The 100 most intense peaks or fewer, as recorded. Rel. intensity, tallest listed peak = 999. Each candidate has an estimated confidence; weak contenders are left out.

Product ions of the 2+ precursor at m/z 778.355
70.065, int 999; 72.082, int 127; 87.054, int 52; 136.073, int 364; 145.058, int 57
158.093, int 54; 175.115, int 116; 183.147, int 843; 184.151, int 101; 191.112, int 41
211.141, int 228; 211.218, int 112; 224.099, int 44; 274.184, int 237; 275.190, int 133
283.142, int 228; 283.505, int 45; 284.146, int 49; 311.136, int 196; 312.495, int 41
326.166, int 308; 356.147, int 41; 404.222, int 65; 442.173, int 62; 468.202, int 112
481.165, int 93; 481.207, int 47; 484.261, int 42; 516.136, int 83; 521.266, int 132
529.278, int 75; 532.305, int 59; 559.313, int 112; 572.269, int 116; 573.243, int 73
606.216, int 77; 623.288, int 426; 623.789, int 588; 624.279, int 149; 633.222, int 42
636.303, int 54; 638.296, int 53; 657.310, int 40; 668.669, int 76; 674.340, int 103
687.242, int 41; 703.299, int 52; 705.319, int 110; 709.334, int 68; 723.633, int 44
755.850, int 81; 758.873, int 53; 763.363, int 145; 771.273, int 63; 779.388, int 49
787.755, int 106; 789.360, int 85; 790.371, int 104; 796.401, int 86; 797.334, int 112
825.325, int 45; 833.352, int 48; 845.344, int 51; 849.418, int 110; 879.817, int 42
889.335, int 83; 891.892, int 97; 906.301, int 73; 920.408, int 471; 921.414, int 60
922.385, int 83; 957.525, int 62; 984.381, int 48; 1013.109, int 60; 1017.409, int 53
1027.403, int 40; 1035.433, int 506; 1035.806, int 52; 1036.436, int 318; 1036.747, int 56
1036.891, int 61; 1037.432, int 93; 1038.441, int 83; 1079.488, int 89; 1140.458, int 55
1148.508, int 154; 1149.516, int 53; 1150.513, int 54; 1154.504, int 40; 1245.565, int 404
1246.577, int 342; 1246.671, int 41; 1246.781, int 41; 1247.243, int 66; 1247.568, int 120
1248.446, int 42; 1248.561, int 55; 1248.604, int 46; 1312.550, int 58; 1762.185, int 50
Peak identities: 175.115 y1 | 274.184 y2 | 559.313 y5 | 674.340 y6 | 789.360 y7 | 920.408 y8 | 1035.433 y9 | 1148.508 y10 | 1245.565 y11 | 623.288 y11++ | 311.136 b2 | 521.266 b4 | 636.303 b5 | 158.093 y1-NH3 | 657.310 y6-NH3 | 1017.409 y9-H2O | 283.142 a2 | 183.147 internal PI-CO | 211.141 internal PI | 326.166 internal PID | 70.065 immonium P | 72.082 immonium V | 136.073 immonium Y | 184.151 internal PI-CO isotope | 284.146 a2 isotope | 623.789 y11++ isotope | 921.414 y8 isotope | 1036.436 y9 isotope | 1037.432 y9 2nd isotope | 1038.441 y9 3rd isotope | 1149.516 y10 isotope | 1150.513 y10 2nd isotope | 1246.577 y11 isotope
What it could be:
1. FYPIDMDDGVEVR | 99%
Mods: none | Share of listed intensity explained: 63% | Bonds covered: 9 of 12 | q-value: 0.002 | Observed mass: 1554.695 Da | Order not shown by the fragments: F1-Y2, G9-E11

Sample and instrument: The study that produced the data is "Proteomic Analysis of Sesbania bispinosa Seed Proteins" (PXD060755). Bottom-up proteomic survey of Sesbania bispinosa seed proteins. Seed protein extract was fractionated by ammonium sulfate precipitation (30%, 60%, 90% saturation), separated by SDS-PAGE, and gel bands were digested and analysed by LC-MS/MS to catalogue the seed proteome. The sample: organism: Sesbania bispinosa; material: seed; extract: Tris-HCl buffer extract, ammonium sulfate precipitated, SDS-PAGE in-gel tryptic digest. Proteins were subjected to digestion with trypsin. Instrument for these spectra: 6540 Q-TOF LC/MS.